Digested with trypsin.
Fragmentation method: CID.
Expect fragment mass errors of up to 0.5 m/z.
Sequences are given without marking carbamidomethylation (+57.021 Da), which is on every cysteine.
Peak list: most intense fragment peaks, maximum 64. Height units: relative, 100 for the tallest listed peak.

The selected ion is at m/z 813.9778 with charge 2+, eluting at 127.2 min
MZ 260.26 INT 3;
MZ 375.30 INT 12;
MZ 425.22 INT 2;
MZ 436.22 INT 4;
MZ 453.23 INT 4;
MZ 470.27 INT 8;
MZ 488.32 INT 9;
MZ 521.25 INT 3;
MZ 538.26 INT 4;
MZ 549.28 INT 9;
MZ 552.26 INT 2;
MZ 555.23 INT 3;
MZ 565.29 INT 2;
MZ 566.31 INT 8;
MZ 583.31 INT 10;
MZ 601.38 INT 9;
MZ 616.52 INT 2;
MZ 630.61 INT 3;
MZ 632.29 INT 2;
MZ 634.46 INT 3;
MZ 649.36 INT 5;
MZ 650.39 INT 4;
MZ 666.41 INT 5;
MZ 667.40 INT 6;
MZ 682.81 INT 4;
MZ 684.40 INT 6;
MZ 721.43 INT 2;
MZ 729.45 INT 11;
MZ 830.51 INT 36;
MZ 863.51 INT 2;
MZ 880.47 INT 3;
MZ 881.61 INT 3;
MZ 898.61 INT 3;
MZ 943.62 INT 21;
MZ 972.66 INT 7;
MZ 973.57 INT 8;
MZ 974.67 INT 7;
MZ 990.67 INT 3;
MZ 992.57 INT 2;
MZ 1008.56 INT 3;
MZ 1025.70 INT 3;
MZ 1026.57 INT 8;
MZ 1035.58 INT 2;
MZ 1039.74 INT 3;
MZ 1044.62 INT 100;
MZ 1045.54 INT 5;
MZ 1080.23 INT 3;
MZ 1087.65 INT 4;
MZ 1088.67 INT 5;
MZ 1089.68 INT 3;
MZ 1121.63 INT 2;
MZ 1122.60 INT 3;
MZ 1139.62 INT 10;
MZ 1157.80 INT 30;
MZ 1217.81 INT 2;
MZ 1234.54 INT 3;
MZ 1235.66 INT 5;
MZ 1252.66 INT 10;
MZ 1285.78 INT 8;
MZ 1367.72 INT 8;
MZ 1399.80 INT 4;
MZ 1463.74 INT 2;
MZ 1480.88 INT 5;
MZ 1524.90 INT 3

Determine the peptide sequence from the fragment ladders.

For precursor m/z 813.9778 and charge 2+: neutral mass 1625.941 Da.

The y series is read from the C-terminus and starts from water plus a proton (19.018):
y2 260.26: +241.24 = a gap that may be K/Q + L/I (this step gives no order)
y3 375.30: +115.04 = D
y4 488.32: +113.02 = L/I
y5 601.38: +113.06 = L/I
y6 729.45: +128.07 = K/Q
y7 830.51: +101.06 = T
y8 943.62: +113.11 = L/I
y9 1044.62: +101.00 = T
y10 1157.80: +113.18 = L/I
y11 1285.78: +127.98 = K/Q
y12 1399.80: +114.02 = N
Gap between the last y ion and the whole peptide (MH+): 227.15 = a gap that may be A + R, or K/Q + V, or L/I + N (this step gives no order)

b ions in order from the N-terminus, measured from a proton (1.007):
b(n) 583.31: +582.30 = a stretch of undetermined residues
b(n) 684.40: +101.09 = T
b(n) 898.61: +214.21 = a gap that may be D + V, or L/I + T (this step gives no order)
b(n) 1026.57: +127.96 = K/Q
b(n) 1139.62: +113.05 = L/I
b(n) 1252.66: +113.04 = L/I
b(n) 1367.72: +115.06 = D
b(n) 1480.88: +113.16 = L/I
(MH+ - H2O) less the final b ion: 128.06 = K/Q

From these steps alone: <227.15>N(K/Q)LTLT(K/Q)LLDL(K/Q). I and L are not distinguished.

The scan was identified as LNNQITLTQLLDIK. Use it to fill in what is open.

227.15: LN, 227.127 by calculation
Calculated mass 1625.935 Da; observed 1625.941 Da.

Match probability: 0.99
Ion assignments: [(260.26, "y2"), (375.30, "y3"), (488.32, "y4"), (601.38, "y5"), (729.45, "y6"), (830.51, "y7"), (943.62, "y8"), (1044.62, "y9"), (1157.80, "y10"), (1285.78, "y11"), (1399.80, "y12"), (583.31, "b5"), (684.40, "b6"), (898.61, "b8"), (1026.57, "b9"), (1139.62, "b10"), (1252.66, "b11"), (1367.72, "b12"), (1480.88, "b13"), (453.23, "b4-NH3"), (565.29, "b5-H2O"), (566.31, "b5-NH3"), (666.41, "b6-H2O"), (667.40, "b6-NH3"), (880.47, "b8-H2O"), (1008.56, "b9-H2O"), (1121.63, "b10-H2O"), (1122.60, "b10-NH3"), (1235.66, "b11-NH3"), (1463.74, "b13-NH3"), (1045.54, "y9 iso1")]